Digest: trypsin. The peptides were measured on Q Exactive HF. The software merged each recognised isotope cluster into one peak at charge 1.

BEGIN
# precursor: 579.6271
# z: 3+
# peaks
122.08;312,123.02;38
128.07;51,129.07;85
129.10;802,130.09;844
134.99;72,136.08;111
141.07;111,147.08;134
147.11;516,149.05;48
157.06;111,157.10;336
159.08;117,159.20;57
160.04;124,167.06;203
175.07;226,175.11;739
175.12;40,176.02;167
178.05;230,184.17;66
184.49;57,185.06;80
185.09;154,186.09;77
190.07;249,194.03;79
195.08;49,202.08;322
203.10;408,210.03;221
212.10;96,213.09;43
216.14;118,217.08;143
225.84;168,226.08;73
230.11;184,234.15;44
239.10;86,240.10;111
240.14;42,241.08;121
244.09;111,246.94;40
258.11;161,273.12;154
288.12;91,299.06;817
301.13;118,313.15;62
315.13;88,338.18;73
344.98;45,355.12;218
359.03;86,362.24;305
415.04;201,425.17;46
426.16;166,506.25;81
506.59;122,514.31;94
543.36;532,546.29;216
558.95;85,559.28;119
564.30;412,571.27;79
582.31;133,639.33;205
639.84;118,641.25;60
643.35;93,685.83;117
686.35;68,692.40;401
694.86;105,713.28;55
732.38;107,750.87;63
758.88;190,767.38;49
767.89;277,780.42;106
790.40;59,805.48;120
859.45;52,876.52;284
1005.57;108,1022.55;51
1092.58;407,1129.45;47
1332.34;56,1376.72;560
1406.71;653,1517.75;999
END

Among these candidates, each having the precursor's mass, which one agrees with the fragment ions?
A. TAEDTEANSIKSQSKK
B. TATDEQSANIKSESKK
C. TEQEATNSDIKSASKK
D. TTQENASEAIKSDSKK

(D)
b and y ions with a match: 2 for A, 3 for B, 3 for C and 12 for D.

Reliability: 99%
Explained peaks:
m/z 129.10: y1-H2O
m/z 130.09: y1-NH3
m/z 141.07: AS-H2O internal
m/z 147.11: y1
m/z 159.08: AS internal
m/z 175.11: a2
m/z 185.09: b2-H2O
m/z 186.09: NA internal
m/z 203.10: b2
m/z 212.10: TQ-H2O internal
m/z 216.14: KS internal
m/z 217.08: SE internal
m/z 226.08: EN-H2O internal
m/z 230.11: TQ internal
m/z 240.10: QE-H2O internal
m/z 244.09: EN internal
m/z 258.11: QE internal
m/z 273.12: NAS internal
m/z 288.12: ASE internal
m/z 313.15: b3-H2O
m/z 315.13: ENA internal
m/z 338.18: y6-NH3^2+
m/z 362.24: y3
m/z 546.29: y5-H2O
m/z 564.30: y5
m/z 582.31: y11^2+
m/z 639.33: y12^2+
m/z 692.40: y6
m/z 694.86: y13-H2O^2+
m/z 758.88: y14-H2O^2+
m/z 767.89: y14^2+
m/z 805.48: y7
m/z 876.52: y8
m/z 1092.58: y10
m/z 1406.71: y13
m/z 1517.75: y14-NH3